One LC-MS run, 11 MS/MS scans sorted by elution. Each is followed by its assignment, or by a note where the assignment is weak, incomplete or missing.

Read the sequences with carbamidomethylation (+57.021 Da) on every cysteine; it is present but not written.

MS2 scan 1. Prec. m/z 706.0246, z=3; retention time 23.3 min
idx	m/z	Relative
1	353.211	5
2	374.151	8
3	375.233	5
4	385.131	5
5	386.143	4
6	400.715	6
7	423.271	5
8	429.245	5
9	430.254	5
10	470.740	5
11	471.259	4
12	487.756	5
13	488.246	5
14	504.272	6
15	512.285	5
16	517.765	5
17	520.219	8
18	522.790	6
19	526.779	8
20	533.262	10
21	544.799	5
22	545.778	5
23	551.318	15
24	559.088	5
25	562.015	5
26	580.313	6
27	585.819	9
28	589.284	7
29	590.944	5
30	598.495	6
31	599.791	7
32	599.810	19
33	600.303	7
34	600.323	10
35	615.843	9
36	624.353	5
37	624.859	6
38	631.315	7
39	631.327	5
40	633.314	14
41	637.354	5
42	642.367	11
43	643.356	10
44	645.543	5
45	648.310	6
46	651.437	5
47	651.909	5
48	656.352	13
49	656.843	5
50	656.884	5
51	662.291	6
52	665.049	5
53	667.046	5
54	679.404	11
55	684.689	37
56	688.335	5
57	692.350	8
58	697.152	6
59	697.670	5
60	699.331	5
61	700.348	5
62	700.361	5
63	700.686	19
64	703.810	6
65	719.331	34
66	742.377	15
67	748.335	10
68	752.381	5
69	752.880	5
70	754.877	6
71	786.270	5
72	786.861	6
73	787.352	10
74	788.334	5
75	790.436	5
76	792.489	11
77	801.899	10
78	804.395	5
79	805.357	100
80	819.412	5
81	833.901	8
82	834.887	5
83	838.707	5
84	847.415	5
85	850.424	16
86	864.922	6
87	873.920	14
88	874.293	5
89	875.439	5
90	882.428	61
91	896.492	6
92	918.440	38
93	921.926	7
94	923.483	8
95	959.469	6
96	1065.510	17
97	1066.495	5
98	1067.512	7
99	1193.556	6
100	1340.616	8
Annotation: y3+ at 375.233, y4+ at 504.272, y5+ at 633.314, y6+ at 748.335, y7+ at 805.357, y8+ at 918.440, y9+ at 1065.510, y9++ at 533.262, y10+ at 1193.556, y11+ at 1340.616, y12++ at 719.331, y14++ at 833.901, y15++ at 882.428, y16+++ at 631.315, b3+ at 353.211, b5+ at 551.318, b6+ at 679.404, b8+ at 923.483, b10++ at 599.810, b11++ at 656.352, b13++ at 742.377, b16++ at 921.926, y7-H2O+ at 787.352, y7-NH3+ at 788.334, y11-NH3++ at 662.291, y14-CH4SO++ at 801.899, y15-CH4SO++ at 850.424, y15-NH3++ at 873.920, b9-NH3++ at 517.765, parent-CH4SO+++ at 684.689, parent-NH3+++ at 700.348, int. PM[+15.9949]QF at 520.219
Putative IDs:
- [-18.0106]-ELKPTKPM[+15.9949]QFLGDEETVR, 70%

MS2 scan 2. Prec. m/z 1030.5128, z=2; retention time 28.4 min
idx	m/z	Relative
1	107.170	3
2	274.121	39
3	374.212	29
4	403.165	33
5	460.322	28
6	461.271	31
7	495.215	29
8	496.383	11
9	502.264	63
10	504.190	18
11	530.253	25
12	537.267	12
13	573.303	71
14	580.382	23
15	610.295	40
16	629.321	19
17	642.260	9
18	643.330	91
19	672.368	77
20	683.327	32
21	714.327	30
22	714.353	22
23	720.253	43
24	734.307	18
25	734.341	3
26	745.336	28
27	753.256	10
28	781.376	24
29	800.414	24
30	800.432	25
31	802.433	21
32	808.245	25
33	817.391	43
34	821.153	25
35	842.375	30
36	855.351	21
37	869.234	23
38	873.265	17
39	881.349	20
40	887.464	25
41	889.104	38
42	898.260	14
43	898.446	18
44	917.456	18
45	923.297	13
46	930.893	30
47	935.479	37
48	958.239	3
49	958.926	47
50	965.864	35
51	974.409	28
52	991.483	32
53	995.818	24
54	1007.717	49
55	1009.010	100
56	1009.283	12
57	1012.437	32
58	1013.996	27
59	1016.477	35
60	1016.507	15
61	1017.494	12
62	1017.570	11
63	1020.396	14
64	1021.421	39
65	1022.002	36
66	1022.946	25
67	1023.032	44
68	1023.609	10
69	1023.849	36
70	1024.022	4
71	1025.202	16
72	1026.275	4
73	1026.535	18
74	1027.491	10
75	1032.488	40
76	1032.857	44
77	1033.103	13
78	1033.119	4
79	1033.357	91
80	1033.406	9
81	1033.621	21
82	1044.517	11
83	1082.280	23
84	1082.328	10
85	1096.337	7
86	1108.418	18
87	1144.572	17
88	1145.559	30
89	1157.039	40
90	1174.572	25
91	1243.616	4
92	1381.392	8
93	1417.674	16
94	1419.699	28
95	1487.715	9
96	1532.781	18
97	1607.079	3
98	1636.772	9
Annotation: y3+ at 374.212, y4+ at 502.264, y5+ at 573.303, y6+ at 672.368, y7+ at 800.432, y8+ at 887.464, y9+ at 1016.507, y10+ at 1144.572, y11+ at 1243.616, y13+ at 1417.674, b5+ at 530.253, b6+ at 643.330, b8+ at 817.391, b10+ at 1044.517, b14+ at 1487.715, y17-H2O++ at 935.479, b9-H2O+ at 898.446, b10-H2O+ at 1026.535, b10-NH3+ at 1027.491, parent-NH3++ at 1022.002
Putative IDs:
- TAK[+43.0058]DALSSVQESQVAQQAR, 60%
- [+43.0058]-TAKDALSSVQESQVAQQAR, 20%
Localization is not certain.

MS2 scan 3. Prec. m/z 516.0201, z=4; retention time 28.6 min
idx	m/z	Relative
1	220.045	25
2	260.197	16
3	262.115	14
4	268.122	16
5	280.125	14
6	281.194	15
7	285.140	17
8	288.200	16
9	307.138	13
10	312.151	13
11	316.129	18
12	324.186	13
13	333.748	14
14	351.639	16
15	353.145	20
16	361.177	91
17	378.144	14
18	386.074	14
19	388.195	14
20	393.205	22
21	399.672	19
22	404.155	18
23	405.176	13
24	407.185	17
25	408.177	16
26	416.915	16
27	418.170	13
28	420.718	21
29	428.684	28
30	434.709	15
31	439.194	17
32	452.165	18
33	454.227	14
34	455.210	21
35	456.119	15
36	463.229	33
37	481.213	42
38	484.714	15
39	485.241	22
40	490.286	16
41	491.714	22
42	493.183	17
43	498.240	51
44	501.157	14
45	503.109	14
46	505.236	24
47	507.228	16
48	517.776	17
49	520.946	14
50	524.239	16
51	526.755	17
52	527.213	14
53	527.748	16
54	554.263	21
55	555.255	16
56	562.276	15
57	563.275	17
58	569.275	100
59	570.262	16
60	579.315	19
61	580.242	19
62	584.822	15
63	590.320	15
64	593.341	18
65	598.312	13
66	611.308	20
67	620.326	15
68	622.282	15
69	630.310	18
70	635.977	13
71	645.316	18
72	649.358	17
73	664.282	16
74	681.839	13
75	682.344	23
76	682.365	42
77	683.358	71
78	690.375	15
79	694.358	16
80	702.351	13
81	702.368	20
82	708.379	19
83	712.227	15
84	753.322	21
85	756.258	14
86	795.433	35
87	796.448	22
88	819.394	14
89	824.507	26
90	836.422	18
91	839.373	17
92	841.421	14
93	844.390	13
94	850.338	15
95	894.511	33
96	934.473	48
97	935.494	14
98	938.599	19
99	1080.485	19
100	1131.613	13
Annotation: y3+ at 361.177, y4+ at 498.240, y5+ at 569.275, y5++ at 285.140, y6+ at 682.365, y7+ at 795.433, y8+ at 894.511, b8++ at 434.709, b9++ at 485.241, b13++ at 690.375, y4-NH3+ at 481.213, y15-NH3++ at 836.422, b6-H2O+ at 630.310, b10-H2O++ at 526.755, b18-NH3++ at 935.494
Putative IDs:
- TITGFQT[-18.0106]HTTPVLLAHGER, 10%
- T[-18.0106]ITGFQTHTTPVLLAHGER, 10%
- TIT[-18.0106]GFQTHTTPVLLAHGER, 10%
- TITGFQTHT[-18.0106]TPVLLAHGER, 10%
Localization is not certain.

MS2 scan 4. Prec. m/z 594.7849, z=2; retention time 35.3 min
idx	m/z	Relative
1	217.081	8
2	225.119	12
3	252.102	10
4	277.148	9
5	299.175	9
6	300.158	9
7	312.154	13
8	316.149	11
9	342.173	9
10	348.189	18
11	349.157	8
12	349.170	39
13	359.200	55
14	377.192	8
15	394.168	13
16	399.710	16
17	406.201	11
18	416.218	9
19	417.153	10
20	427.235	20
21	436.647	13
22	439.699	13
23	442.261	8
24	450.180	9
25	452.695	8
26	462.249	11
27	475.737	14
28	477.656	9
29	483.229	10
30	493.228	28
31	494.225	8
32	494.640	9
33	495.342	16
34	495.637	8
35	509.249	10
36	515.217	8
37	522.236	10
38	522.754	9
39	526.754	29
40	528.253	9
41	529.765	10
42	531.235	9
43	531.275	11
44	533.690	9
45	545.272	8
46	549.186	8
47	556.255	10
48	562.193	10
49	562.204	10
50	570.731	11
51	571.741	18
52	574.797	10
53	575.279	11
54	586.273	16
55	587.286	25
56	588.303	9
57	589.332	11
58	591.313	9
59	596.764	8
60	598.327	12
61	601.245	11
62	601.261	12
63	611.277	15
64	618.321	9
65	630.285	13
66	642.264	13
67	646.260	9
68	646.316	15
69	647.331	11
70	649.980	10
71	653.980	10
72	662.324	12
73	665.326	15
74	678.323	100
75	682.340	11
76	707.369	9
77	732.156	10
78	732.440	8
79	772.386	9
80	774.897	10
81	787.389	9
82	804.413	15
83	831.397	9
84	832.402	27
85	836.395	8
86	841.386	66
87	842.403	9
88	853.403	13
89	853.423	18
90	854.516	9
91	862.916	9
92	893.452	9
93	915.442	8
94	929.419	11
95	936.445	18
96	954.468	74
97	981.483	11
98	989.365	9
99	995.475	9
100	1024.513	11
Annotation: y3+ at 349.170, y4+ at 462.249, y6+ at 678.323, y7+ at 841.386, y8+ at 954.468, b3+ at 348.189, parent-NH3++ at 586.273, int. LSN[+0.9840] at 316.149, int. LYSE at 493.228
Putative IDs:
- SFLYSELSN[+0.9840]K, 98%
Explained intensity: 25% | Bond coverage: 5 of 9 | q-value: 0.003

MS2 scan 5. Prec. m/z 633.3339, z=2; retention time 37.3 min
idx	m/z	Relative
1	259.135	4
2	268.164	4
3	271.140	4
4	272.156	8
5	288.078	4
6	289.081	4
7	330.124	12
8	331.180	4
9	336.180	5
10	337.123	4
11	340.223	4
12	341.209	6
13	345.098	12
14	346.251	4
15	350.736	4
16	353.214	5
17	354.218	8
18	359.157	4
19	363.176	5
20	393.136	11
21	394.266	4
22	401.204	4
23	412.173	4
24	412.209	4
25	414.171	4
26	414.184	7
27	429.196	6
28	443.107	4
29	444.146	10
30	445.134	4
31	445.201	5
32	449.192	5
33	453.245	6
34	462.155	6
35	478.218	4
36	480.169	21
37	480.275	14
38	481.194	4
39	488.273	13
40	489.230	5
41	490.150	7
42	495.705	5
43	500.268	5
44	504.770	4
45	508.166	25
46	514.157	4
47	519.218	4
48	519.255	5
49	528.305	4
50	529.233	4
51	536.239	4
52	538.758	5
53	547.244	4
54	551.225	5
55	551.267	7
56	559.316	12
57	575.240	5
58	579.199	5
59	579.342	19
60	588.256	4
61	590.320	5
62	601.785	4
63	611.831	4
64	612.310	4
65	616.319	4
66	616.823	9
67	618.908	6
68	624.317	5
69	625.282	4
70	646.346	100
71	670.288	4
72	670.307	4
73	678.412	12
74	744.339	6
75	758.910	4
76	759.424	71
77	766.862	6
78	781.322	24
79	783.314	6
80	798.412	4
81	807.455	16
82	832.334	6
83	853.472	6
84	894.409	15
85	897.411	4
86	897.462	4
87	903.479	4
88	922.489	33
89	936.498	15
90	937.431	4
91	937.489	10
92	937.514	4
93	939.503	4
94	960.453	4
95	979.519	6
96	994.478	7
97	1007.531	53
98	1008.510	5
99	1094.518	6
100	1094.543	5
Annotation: y4+ at 480.275, y5+ at 579.342, y6+ at 678.412, y7+ at 807.455, y8+ at 936.498, y9+ at 1007.531, b2+ at 259.135, b5+ at 588.256, b6-NH3+ at 670.307, b10-H2O++ at 551.267, parent-H2O++ at 624.317
Putative IDs:
- SK[+43.0058]AEEVVSFVK, 90%
Explained intensity: 17% | Bond coverage: 6 of 10

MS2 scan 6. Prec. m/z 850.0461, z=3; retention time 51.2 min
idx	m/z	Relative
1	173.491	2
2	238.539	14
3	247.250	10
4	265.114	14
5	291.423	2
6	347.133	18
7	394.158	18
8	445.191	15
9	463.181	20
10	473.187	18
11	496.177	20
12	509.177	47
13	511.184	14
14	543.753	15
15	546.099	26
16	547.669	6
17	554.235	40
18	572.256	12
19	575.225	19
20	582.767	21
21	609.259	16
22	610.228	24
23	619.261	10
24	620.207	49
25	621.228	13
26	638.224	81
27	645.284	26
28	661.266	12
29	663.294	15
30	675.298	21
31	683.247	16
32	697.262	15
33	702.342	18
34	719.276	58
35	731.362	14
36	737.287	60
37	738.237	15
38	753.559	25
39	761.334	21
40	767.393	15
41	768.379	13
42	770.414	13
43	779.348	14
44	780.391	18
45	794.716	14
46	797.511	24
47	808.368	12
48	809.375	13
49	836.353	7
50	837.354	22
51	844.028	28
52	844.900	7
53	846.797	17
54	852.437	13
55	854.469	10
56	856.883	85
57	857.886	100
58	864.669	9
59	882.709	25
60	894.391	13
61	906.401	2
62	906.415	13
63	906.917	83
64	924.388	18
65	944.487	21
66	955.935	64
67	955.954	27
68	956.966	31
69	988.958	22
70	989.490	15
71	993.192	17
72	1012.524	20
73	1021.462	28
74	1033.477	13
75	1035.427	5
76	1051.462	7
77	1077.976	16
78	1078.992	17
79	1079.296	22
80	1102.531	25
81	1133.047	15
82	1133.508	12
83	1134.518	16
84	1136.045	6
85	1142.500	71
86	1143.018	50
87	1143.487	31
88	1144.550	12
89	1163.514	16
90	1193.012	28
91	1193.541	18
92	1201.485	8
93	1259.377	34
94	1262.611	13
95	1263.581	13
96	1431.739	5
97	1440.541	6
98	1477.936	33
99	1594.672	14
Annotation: y7+ at 767.393, y11+ at 1163.514, y12+ at 1262.611, y16++ at 856.883, y17++ at 906.415, y18++ at 955.954, y20++ at 1077.976, y21++ at 1142.500, y22++ at 1193.012, b2+ at 265.114, b3+ at 394.158, b4+ at 509.177, b5+ at 638.224, b6+ at 737.287, b7+ at 836.353, b22++ at 1201.485, y21-H2O++ at 1133.508, b5-H2O+ at 620.207, b6-H2O+ at 719.276, a5+ at 610.228, a7+ at 808.368, parent-H2O+++ at 844.028
Putative IDs:
- YTEDEVVSTDFVGDSHSSIFDAK, 85%
Explained intensity: 32% | Bond coverage: 11 of 22 | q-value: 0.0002

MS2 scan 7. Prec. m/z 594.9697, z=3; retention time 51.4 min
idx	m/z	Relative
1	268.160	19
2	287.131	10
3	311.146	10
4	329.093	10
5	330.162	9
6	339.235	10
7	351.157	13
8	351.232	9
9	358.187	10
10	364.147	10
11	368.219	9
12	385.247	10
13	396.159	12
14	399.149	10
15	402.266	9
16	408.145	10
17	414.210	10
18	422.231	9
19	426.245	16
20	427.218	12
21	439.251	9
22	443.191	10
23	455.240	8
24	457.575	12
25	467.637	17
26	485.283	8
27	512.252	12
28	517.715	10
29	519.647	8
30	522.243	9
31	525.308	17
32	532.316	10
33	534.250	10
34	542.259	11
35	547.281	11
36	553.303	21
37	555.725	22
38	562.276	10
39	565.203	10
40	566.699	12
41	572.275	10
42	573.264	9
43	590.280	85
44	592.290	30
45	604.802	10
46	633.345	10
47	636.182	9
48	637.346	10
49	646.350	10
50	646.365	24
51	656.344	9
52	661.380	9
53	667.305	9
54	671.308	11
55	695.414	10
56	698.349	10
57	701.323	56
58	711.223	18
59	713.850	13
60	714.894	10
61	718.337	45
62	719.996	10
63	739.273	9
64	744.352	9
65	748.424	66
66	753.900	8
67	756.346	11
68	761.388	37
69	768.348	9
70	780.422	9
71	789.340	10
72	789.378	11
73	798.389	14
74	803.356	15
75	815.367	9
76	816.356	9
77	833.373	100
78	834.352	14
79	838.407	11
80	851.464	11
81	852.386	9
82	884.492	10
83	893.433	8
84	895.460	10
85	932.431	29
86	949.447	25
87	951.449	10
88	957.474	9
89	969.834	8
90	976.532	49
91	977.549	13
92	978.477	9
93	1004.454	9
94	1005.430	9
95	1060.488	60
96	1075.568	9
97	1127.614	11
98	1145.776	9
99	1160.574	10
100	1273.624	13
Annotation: y6+ at 590.280, y7+ at 718.337, y8+ at 833.373, y9+ at 932.431, y11+ at 1060.488, y15++ at 713.850, b4+ at 414.210, b8+ at 780.422, b9+ at 851.464, y6-H2O+ at 572.275, y6-NH3+ at 573.264, y6-NH3++ at 287.131, y7-NH3++ at 351.157, y16-NH3++ at 798.389, int. GPL at 268.160
Putative IDs:
- AVWGPLVGAVDQGTSST[-18.0106]R, 10%
- AVWGPLVGAVDQGT[-18.0106]SSTR, 10%
- AVWGPLVGAVDQGTSS[-18.0106]TR, 10%
- AVWGPLVGAVDQGTS[-18.0106]STR, 10%
Localization is not certain.

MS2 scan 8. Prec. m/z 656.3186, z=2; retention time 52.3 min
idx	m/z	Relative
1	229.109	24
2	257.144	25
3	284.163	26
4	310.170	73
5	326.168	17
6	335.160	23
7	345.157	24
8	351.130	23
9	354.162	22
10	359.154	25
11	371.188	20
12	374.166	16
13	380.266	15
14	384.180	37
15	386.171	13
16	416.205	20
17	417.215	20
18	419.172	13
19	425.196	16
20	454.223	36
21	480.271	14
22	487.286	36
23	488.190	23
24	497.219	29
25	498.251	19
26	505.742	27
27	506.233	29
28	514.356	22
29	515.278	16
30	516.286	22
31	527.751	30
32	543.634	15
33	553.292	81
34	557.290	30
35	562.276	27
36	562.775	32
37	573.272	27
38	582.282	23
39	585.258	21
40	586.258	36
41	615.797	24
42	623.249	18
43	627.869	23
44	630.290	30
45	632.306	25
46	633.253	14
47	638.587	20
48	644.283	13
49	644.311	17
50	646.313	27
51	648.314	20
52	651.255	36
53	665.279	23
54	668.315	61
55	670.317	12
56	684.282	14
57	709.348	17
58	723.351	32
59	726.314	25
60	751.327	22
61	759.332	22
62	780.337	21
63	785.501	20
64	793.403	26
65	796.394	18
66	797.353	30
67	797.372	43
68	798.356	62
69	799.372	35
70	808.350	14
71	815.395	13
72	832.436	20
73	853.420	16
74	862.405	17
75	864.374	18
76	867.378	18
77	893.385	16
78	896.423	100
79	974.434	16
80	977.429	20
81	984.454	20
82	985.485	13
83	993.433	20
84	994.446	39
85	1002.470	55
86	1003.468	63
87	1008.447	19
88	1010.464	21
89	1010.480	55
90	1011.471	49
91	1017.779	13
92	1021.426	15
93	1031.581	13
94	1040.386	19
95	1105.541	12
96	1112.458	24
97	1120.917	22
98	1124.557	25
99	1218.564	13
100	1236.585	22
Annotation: y2+ at 310.170, y3+ at 425.196, y4+ at 553.292, y5+ at 668.315, y6+ at 797.372, y7+ at 896.423, y8+ at 1010.480, y8++ at 505.742, y9++ at 562.276, b4+ at 416.205, b5+ at 515.278, b6+ at 644.311, b7+ at 759.332, b9+ at 1002.470, y6-NH3+ at 780.337, y8-NH3+ at 993.433, y8-NH3++ at 497.219, y9-H2O+ at 1105.541, b3-H2O+ at 284.163, b5-NH3+ at 498.251, b9-H2O+ at 984.454, a5+ at 487.286, int. DKD at 359.154, int. EDKD at 488.190, y9++ isotope at 562.775, b9+ isotope at 1003.468
Putative IDs:
- STLNVEDKDYK, 99%
Explained intensity: 36% | Bond coverage: 8 of 10 | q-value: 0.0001

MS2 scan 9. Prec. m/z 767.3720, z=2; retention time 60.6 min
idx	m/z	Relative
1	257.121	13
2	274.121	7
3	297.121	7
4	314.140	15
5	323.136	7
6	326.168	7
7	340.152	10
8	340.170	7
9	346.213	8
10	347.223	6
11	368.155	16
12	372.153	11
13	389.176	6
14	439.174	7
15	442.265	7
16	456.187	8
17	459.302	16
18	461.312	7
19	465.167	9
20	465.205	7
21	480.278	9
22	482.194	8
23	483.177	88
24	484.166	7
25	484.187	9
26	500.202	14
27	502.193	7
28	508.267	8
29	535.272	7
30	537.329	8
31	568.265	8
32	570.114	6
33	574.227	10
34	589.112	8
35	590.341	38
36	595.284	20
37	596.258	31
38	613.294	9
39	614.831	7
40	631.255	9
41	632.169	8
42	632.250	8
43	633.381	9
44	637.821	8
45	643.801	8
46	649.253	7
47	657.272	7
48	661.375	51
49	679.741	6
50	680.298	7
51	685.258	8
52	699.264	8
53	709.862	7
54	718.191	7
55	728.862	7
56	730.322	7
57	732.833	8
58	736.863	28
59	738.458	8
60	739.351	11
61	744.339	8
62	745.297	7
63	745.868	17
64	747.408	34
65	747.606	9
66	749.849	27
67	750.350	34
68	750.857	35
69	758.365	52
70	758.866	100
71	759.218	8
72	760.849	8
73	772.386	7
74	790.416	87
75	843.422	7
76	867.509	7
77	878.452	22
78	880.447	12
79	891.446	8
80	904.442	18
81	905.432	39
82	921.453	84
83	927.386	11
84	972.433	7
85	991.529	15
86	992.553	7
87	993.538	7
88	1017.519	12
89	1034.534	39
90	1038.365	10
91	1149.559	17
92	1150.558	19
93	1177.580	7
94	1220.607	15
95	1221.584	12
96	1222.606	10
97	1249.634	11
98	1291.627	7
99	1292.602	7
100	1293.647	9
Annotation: y2+ at 346.213, y3+ at 459.302, y4+ at 590.341, y5+ at 661.375, y6+ at 790.416, y7+ at 921.453, y8+ at 1034.534, y9+ at 1149.559, y10+ at 1220.607, y11+ at 1291.627, b3+ at 314.140, b5+ at 500.202, b6+ at 613.294, b7+ at 744.339, y3-NH3+ at 442.265, y7-NH3+ at 904.442, y8-NH3+ at 1017.519, y11-NH3++ at 637.821, b3-NH3+ at 297.121, b4-NH3+ at 368.155, b5-H2O+ at 482.194, b5-NH3+ at 483.177, b6-H2O+ at 595.284, b6-NH3+ at 596.258, b9-NH3+ at 927.386, parent-H2O++ at 758.365, parent-NH3++ at 758.866, int. NAA at 257.121, y9+ isotope at 1150.558
Putative IDs:
- QNAADIMEAMLK[+43.0058]R, 90%
Explained intensity: 52% | Bond coverage: 10 of 12 | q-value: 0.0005

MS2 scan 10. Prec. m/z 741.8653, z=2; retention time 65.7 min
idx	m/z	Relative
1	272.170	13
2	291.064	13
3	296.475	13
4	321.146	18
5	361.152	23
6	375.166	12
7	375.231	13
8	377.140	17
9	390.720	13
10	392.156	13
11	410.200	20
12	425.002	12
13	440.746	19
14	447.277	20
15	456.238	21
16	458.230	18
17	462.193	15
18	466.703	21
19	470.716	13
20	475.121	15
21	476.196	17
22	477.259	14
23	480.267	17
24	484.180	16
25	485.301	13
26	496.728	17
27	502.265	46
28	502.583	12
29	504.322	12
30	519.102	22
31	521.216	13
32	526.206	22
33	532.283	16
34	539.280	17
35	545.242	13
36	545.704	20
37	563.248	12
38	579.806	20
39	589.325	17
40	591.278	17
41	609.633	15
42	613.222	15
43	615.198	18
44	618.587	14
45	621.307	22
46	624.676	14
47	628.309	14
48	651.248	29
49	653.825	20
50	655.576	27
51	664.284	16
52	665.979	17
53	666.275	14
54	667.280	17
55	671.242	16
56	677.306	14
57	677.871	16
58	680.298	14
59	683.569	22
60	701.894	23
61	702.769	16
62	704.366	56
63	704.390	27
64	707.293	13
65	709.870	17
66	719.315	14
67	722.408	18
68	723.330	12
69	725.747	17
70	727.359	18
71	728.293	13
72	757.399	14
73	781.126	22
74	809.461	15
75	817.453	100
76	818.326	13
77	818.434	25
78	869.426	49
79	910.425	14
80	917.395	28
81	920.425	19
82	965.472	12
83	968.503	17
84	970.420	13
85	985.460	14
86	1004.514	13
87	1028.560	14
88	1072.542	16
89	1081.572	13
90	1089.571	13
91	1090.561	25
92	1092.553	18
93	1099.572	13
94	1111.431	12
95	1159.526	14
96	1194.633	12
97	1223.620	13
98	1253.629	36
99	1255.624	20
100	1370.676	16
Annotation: y2+ at 272.170, y5+ at 591.278, y6+ at 704.366, y7+ at 817.453, y8++ at 502.265, y9+ at 1090.561, y10+ at 1253.629, b5+ at 666.275, y9-H2O+ at 1072.542, b3-H2O+ at 375.166, b4-H2O+ at 462.193
Putative IDs:
- TQYSWLLDGFPR, 99%
Explained intensity: 19% | Bond coverage: 7 of 11 | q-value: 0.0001

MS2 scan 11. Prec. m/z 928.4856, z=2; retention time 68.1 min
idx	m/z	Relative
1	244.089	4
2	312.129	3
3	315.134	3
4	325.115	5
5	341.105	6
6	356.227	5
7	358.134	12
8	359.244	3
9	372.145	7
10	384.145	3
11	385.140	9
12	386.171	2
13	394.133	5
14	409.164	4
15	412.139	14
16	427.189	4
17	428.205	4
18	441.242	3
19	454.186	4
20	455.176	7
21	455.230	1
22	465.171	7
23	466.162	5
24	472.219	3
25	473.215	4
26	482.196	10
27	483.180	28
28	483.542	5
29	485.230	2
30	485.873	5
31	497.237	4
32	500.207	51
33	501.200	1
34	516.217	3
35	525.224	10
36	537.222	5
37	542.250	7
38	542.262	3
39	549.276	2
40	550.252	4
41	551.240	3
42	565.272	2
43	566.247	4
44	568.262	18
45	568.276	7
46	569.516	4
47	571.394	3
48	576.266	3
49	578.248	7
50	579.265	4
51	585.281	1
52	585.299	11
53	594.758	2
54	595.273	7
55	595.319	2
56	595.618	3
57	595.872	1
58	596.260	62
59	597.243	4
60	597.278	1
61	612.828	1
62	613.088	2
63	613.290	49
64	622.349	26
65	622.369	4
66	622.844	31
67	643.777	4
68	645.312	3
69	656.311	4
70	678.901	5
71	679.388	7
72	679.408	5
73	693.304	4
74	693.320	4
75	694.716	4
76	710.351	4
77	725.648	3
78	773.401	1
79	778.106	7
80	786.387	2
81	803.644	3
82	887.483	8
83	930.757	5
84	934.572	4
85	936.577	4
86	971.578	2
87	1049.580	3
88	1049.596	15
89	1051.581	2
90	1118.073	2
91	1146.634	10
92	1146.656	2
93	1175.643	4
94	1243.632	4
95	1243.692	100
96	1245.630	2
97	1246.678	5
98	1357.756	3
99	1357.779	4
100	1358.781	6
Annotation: y3+ at 359.244, y5+ at 571.394, y8+ at 934.572, y9+ at 1049.596, y10+ at 1146.656, y11+ at 1243.692, y11++ at 622.349, y12++ at 678.901, b4+ at 372.145, b6+ at 500.207, b7+ at 613.290, b8+ at 710.351, b5-NH3+ at 412.139, b6-H2O+ at 482.196, b6-NH3+ at 483.180, b7-H2O+ at 595.273, b7-NH3+ at 596.260, b8-NH3+ at 693.320, a7+ at 585.299, int. ANN[+0.9840]G at 358.134, int. PDLSY at 576.266, y12++ isotope at 679.408
Putative IDs:
- AANN[+0.9840]GALPPDLSYIVLAR, 50%
- AAN[+0.9840]NGALPPDLSYIVLAR, 25%
Localization is not certain.

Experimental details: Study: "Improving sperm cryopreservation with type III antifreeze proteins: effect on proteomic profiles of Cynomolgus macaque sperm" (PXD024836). Conditions of this sample: organism: Macaca fascicularis; material: sperm. Enzymatic digestion was performed using trypsin. Acquisition was done on timsTOF Pro.